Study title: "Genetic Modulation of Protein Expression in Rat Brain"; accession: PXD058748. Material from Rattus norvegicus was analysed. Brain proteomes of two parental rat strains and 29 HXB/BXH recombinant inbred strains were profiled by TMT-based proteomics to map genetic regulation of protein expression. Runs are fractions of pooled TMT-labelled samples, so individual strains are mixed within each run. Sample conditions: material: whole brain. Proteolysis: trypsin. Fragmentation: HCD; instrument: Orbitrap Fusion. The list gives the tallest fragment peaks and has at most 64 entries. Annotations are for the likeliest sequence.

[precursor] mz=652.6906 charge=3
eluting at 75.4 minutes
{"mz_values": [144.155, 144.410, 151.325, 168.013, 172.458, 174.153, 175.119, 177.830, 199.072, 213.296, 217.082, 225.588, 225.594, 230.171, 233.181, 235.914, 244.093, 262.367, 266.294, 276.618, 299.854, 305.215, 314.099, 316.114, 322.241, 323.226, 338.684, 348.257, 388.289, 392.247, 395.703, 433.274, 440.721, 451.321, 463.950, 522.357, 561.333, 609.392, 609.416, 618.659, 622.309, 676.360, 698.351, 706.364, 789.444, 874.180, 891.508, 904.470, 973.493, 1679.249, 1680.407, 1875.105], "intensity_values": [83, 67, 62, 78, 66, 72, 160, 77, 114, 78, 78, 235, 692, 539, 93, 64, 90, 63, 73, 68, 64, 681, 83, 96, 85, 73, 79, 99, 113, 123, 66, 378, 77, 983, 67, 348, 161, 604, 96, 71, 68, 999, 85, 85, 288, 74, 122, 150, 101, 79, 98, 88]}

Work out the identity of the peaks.
451.321 y(1); 522.357 y(2); 609.392 y(3); 433.274 b(1); 561.333 b(2); 676.360 b(3); 789.444 b(4); 904.470 b(5); 973.493 b(6)-H2O; 199.072 int. SE-H2O; 217.082 int. SE; 244.093 int. QD; 305.215 cleaved tag

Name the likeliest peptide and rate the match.
- (+304.21)-QQDIDSENLSAK(+304.21) (confidence 99%)

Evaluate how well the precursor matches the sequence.
We calculate m/z 652.6892, so the error is +2.2 ppm.

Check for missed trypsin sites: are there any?
The peptide contains none.